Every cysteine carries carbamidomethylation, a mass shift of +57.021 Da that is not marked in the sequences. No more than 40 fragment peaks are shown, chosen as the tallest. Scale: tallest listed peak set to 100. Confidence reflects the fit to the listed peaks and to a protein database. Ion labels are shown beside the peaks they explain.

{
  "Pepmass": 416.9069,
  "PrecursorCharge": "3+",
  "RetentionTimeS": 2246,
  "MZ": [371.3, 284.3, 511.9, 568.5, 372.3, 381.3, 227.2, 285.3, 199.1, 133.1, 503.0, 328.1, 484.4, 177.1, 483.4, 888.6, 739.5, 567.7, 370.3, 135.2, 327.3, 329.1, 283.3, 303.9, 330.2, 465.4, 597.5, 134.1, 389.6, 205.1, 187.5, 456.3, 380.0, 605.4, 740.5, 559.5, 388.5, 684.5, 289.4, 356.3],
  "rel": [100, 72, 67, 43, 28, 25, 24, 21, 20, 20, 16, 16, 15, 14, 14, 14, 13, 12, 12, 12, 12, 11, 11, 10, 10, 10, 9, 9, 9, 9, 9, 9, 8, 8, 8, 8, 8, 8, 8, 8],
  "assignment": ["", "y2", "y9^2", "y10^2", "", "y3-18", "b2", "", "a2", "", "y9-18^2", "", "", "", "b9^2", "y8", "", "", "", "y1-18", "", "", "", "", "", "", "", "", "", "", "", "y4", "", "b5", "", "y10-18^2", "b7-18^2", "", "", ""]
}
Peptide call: ILK[Label:13C(6)]PFSTGDMK[Label:13C(6)]
Est. probability: 99%
Mods: a heavy SILAC label on K3 and a heavy SILAC label on K11; Chemical formula: C44[13C]12H93N13O16S; Monoisotopic mass: 1247.6987 Da; Matched intensity: 46%; Bond coverage: 6 of 10; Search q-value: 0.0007; Source protein: D-3-phosphoglycerate dehydrogenase 1 (SER3, P40054); Residues: 50-60; Observed mass: 1247.699 Da

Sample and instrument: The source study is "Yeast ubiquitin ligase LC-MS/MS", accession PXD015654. Organism of origin: Saccharomyces cerevisiae. Conditions of this sample: material: cells; medium: synthetic complete medium (SILAC light/heavy); time: early logarithmic phase. Cleaved with trypsin. The spectra come from LTQ Orbitrap Velos, and fragmentation was by CID. Expect fragment mass errors of up to 0.5 m/z.